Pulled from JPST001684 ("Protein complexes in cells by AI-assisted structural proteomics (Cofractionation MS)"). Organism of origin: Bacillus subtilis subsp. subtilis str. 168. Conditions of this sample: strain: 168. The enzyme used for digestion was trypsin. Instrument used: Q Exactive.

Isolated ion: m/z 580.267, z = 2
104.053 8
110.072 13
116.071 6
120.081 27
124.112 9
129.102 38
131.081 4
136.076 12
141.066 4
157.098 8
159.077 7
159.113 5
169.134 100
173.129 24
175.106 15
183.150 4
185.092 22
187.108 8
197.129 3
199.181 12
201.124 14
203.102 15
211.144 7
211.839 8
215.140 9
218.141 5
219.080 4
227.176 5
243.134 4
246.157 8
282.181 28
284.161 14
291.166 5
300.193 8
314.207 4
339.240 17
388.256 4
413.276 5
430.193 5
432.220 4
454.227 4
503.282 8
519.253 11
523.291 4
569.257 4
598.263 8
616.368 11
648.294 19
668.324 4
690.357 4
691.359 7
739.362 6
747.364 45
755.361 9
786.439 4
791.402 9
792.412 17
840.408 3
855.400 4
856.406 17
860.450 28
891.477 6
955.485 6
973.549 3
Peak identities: {"291.17": "y3", "454.23": "y4", "569.26": "y5", "668.32": "y6", "739.36": "y7", "840.41": "y8", "129.10": "y1-H2O", "187.11": "y2-NH3", "120.08": "imm(F)", "136.08": "imm(Y)"}
Ranked matches:
1. GDFTAVDYSGK	90%
Modified residues: none
Theoretical neutral mass: 1158.5193 Da
Share of listed intensity explained: 15%
Backbone bonds with an ion: 6 of 10
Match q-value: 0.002
Protein match: Transketolase (tkt, P45694)
Taxon: Bacillus subtilis
Peptide ends: one end was not made by the enzyme
Residues the ladder does not order: G1-F3, S9-K11